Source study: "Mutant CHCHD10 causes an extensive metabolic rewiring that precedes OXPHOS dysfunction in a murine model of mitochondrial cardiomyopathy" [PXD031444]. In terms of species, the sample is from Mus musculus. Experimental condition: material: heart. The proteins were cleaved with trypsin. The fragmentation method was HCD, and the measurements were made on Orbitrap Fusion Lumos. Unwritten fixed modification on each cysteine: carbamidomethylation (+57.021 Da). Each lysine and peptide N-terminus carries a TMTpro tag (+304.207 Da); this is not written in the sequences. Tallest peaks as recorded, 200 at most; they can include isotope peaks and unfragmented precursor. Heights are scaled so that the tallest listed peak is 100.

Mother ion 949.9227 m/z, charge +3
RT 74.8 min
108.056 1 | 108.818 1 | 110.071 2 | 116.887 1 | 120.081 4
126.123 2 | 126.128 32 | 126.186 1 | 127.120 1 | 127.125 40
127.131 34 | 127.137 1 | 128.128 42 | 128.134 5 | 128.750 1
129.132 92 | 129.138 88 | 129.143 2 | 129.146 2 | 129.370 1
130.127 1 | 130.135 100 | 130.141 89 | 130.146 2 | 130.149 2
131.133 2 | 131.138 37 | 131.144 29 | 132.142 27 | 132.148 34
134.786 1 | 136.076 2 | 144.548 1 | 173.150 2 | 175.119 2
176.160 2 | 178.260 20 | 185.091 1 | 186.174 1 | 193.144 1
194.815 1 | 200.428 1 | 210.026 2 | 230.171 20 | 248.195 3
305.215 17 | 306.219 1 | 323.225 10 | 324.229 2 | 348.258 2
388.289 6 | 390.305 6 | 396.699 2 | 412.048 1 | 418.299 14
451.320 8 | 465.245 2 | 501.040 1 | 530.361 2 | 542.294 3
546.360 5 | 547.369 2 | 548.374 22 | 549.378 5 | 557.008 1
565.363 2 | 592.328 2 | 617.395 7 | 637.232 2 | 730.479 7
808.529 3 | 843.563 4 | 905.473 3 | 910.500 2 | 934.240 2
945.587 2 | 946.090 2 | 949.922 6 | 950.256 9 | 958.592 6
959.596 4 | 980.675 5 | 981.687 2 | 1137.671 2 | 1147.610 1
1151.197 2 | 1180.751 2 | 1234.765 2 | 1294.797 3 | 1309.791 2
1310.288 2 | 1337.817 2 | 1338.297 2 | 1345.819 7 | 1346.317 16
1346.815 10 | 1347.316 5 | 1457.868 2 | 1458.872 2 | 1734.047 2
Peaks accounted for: reporter ion at 126.123; reporter ion at 126.128; reporter ion at 127.120; reporter ion at 127.125; reporter ion at 127.131; reporter ion at 127.137; reporter ion at 128.128; reporter ion at 128.134; reporter ion at 129.132; reporter ion at 129.138; reporter ion at 129.143; reporter ion at 129.146; reporter ion at 130.135; reporter ion at 130.141; reporter ion at 130.146; reporter ion at 131.133; reporter ion at 131.138; reporter ion at 131.144; reporter ion at 132.142; reporter ion at 132.148; imm Y at 136.076; intact tag at 305.215; intact tag M+1 at 306.219; a1 at 390.305; b1 at 418.299; y1 at 451.320; y2-H2O at 530.361; b2 at 546.360; y2 at 548.374; y2 M+1 at 549.378; b3 at 617.395; b4 at 730.479; b5 at 843.563; y8++ at 945.587; y8++ M+1 at 946.090; parent+++ at 949.922; parent+++ M+1 at 950.256; b6 at 958.592; b6 M+1 at 959.596; y3 at 980.675; y3 M+1 at 981.687; y5 at 1180.751; y6 at 1294.797; y7 at 1457.868; y7 M+1 at 1458.872
Top candidate: IQALLDKYNAEKPK
Probability correct: 99%
Molecular formula: C106[13C]28H223N23[15N]8O34; From protein: Catalase (Cat, P24270); Precursor neutral mass: 2846.746 Da